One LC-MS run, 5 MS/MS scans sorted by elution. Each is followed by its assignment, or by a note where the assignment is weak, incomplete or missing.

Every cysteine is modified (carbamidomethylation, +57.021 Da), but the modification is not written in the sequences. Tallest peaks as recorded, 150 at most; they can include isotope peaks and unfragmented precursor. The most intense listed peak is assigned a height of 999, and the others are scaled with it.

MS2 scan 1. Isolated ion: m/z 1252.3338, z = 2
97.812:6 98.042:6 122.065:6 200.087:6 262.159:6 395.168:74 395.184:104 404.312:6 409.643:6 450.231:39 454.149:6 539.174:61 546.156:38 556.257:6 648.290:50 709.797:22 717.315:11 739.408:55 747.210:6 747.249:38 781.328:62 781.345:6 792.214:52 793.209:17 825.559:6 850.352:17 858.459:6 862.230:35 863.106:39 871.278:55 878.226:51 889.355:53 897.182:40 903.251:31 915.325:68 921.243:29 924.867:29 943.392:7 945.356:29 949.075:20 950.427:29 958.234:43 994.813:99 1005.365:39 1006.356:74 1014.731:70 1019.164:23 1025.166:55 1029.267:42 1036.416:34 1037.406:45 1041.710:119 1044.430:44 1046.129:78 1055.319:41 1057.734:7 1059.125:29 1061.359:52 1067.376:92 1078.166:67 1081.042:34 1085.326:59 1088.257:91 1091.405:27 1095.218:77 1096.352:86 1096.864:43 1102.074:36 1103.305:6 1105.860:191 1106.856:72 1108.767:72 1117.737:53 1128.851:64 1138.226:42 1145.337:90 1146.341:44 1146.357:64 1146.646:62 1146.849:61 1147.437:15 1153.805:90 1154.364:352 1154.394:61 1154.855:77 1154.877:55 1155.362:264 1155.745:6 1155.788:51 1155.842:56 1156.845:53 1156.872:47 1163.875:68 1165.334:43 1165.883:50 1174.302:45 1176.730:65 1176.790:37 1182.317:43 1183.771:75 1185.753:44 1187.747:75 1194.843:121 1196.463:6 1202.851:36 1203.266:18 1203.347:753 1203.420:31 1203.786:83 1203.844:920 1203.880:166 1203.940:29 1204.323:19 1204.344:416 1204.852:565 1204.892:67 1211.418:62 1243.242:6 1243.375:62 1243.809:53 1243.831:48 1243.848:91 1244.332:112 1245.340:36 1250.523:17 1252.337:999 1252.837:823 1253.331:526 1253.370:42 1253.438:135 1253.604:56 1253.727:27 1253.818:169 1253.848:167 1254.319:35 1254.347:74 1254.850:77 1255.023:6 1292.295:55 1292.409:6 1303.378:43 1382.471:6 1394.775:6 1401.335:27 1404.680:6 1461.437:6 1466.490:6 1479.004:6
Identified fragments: none made
Peptide: unknown

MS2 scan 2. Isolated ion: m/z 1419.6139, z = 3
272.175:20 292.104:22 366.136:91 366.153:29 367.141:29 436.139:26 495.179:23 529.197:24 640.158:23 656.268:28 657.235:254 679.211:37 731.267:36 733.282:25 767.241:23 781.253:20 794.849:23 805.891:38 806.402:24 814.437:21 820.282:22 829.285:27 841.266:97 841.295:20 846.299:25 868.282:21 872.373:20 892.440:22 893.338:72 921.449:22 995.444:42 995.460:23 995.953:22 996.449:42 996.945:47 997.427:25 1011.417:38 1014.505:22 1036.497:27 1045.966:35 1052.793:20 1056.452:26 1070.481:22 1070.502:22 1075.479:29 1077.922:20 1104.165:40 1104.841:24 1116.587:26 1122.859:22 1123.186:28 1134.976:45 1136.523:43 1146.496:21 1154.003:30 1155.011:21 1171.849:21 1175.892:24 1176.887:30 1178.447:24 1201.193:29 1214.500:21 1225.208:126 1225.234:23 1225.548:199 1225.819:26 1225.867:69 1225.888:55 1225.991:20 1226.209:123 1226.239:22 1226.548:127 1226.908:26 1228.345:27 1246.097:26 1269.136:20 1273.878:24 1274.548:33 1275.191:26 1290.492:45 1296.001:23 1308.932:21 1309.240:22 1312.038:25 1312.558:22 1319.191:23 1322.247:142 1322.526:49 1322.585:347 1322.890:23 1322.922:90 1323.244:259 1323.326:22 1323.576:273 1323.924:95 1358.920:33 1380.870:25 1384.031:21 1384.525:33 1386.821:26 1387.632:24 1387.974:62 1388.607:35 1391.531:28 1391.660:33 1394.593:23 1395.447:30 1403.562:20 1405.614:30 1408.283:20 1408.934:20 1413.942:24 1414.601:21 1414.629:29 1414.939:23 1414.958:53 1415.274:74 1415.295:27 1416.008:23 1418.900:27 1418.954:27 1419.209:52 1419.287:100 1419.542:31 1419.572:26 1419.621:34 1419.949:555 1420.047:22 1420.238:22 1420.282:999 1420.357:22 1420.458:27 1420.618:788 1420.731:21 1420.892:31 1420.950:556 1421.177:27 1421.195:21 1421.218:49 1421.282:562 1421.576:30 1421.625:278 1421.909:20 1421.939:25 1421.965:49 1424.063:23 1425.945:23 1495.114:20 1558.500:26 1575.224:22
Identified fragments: none made
Peptide: no confident match

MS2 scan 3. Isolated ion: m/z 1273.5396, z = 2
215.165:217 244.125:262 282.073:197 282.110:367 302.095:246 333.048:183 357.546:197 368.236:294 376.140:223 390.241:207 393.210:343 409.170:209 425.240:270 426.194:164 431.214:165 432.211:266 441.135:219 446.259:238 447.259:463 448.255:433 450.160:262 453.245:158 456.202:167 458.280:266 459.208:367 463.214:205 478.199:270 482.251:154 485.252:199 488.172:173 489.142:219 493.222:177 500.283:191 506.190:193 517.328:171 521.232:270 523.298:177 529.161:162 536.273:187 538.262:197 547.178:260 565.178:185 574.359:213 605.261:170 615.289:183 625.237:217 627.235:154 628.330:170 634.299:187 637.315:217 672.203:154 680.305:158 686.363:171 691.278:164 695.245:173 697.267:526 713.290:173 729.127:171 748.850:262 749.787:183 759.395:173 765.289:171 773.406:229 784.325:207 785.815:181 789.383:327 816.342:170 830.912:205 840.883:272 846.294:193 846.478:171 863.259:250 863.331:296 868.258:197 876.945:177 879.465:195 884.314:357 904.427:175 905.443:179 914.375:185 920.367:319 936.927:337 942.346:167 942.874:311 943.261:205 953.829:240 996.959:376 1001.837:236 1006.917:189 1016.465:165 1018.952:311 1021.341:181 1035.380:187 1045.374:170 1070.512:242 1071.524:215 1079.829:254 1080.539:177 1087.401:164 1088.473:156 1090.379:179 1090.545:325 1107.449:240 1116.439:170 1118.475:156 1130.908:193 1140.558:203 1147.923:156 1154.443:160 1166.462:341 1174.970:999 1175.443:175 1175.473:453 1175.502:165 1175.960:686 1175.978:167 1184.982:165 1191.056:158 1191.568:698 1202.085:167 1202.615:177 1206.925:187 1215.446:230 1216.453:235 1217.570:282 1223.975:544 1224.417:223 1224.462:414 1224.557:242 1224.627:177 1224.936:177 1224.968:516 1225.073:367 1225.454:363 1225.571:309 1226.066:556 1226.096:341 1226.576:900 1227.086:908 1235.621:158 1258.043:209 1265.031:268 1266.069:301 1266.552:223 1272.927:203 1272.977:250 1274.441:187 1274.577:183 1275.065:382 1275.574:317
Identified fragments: none made
Peptide: unknown

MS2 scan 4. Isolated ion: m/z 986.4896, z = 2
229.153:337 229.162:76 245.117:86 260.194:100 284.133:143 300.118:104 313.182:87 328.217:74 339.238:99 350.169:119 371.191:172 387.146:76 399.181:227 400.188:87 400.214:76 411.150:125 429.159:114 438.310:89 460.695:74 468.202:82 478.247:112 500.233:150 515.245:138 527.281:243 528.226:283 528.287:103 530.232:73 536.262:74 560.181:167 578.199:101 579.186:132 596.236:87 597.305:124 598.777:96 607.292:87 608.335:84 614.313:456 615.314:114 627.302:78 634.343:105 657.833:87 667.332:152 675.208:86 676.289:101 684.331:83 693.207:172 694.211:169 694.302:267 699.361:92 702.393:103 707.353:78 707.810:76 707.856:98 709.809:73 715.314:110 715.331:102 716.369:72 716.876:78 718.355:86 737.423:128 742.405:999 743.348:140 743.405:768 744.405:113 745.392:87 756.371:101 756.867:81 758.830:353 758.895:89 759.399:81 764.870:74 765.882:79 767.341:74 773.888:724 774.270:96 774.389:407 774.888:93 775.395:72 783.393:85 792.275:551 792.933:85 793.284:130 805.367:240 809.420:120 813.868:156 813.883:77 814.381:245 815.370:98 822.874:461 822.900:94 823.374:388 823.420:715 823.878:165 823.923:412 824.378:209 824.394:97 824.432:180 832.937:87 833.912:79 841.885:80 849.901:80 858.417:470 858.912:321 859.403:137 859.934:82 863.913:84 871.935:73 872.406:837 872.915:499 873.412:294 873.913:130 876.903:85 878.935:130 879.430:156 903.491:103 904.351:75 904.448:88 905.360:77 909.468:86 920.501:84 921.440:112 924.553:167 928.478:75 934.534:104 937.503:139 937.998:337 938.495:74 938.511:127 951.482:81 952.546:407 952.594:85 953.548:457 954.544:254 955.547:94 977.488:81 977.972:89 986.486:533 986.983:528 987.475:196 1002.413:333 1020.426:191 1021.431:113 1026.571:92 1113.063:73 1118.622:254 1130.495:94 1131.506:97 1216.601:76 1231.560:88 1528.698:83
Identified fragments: none made
Peptide: no peptide assigned

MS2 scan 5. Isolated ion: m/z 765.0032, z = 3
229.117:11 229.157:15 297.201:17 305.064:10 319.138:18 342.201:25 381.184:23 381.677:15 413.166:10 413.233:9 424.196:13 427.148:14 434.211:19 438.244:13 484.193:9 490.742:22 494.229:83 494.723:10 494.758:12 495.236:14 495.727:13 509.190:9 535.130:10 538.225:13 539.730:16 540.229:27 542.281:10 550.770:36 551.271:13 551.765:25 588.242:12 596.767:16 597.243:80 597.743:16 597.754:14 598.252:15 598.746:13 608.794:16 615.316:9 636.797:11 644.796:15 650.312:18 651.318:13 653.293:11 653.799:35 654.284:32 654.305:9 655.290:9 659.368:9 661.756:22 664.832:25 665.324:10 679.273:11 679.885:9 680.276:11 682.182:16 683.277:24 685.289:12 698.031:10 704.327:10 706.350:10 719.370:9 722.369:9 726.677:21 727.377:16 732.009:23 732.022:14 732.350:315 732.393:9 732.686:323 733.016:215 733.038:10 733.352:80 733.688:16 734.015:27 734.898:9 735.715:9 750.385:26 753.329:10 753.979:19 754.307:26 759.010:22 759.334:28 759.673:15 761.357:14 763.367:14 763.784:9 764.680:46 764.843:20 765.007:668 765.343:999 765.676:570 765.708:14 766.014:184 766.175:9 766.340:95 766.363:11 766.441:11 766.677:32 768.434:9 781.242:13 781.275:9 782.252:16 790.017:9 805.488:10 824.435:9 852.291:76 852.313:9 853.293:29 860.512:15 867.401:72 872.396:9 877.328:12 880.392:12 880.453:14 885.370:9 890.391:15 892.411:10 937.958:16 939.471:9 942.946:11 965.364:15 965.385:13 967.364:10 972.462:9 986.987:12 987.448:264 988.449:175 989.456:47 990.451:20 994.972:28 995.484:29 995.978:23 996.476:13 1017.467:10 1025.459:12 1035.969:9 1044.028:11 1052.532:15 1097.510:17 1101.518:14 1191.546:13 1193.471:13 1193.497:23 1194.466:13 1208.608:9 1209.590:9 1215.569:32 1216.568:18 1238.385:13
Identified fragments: none made
Peptide: unknown

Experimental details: Biological source: Homo sapiens. Digestion was done with trypsin. The instrument was autoflex.